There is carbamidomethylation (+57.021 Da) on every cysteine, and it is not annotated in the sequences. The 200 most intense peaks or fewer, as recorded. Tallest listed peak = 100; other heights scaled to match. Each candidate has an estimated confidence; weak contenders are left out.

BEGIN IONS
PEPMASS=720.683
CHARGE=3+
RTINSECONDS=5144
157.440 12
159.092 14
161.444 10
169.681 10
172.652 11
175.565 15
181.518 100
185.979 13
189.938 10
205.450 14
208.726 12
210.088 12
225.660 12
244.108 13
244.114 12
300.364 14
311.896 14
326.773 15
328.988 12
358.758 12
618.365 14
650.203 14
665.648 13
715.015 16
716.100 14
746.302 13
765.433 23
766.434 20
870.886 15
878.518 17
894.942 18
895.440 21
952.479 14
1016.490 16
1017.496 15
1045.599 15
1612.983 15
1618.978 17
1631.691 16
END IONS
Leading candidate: GAGWEDTHWNQLFGLLGMK, probability 90%
Molecular formula: C99H142N26O27S
Explained intensity: 22%
Neutral mass: 2159.027 Da
Order taken from the database: G1-A2, G3-W4, E5-Q11, G14-K19
Assigned peaks:
immonium W: 159.092
y6: 618.365
y7: 765.433
y7 13C: 766.434
y8: 878.518
y15++: 894.942
y15++ 13C: 895.440
y17++: 1016.490

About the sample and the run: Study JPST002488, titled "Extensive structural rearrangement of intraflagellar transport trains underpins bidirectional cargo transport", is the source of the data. The sample under study is from Chlamydomonas reinhardtii. Sample details: strain: CC-4422 (dhc1b-3, mt+); genotype: dhc1b-3 temperature-sensitive dynein-2 heavy chain mutant; material: cilia; treatment: 34 °C for 10 hours, in situ DSSO cross-linking; medium: Tris-acetate-phosphate (TAP); extract: DSSO cross-linked peptides, size exclusion chromatography fraction; fraction: SEC C4. Proteolytic enzyme: trypsin. Data were collected on Orbitrap Eclipse.